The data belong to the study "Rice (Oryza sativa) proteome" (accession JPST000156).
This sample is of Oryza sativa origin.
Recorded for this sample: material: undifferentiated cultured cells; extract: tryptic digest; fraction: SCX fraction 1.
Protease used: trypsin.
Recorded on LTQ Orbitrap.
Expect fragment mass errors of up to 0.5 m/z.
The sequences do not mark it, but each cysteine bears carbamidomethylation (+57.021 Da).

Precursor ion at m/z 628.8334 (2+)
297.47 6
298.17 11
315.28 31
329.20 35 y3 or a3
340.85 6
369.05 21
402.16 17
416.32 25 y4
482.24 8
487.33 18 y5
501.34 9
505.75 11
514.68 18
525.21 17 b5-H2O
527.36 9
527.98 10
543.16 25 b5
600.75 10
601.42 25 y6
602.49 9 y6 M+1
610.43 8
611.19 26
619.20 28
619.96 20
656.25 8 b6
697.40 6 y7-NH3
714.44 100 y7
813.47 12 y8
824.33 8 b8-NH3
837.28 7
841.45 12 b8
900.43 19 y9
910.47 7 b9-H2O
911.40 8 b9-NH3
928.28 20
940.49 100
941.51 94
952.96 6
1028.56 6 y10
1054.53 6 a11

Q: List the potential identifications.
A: LDQSVLNASGPR
Probability correct: 99%

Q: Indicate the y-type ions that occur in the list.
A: y4, y5, y6, y7, y8, y9 and y10.

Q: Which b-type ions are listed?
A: b5, b6 and b8.

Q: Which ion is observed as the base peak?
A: For m/z 714.44, the assignment is y7: the last 7 residues (LNASGPR), charge 1+.